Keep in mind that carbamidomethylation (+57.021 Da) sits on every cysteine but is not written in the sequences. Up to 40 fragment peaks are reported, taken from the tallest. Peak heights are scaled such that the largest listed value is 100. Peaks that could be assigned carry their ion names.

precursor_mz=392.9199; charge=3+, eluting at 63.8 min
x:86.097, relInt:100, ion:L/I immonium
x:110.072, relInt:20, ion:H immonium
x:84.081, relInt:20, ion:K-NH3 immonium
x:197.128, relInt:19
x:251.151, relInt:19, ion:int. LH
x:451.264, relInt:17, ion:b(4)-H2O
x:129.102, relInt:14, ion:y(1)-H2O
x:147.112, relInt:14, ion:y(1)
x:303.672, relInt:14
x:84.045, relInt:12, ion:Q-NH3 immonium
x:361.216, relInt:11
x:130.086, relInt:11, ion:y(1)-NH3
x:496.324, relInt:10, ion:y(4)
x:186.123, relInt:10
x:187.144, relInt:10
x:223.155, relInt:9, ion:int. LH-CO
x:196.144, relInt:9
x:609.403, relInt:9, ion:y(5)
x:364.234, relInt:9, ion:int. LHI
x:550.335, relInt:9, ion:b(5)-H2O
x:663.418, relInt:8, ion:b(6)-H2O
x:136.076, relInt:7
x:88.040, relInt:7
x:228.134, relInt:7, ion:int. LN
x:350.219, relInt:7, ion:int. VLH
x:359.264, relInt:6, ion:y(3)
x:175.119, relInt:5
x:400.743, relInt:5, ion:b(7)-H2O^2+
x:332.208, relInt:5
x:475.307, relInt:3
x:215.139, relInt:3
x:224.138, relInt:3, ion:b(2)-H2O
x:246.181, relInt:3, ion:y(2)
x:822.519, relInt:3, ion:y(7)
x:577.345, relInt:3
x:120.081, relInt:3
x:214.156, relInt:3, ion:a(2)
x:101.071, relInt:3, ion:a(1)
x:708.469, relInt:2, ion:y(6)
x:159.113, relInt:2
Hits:
- QLLNVLHIVK, probability 99%
Elemental formula: C55H97N15O13
Precursor error: -1.0 ppm
Share of listed intensity explained: 74%
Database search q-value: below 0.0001
From protein: Alpha-1,4 glucan phosphorylase (IGS65_001035, A0AAX1K3M9)
Residues: 544-553
Organism: Streptococcus mutans
Observed mass: 1175.738 Da
Order not shown by the fragments: Q1-L3

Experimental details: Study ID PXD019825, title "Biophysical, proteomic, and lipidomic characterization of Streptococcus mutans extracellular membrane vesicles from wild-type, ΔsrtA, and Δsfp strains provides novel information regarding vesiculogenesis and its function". In terms of species, the sample is from Streptococcus mutans serotype C. Experimental condition: material: cytoplasmic membrane; medium: Terleckyj defined medium; genotype: wild type. Protease for the digest: trypsin. Instrument used: Q Exactive HF.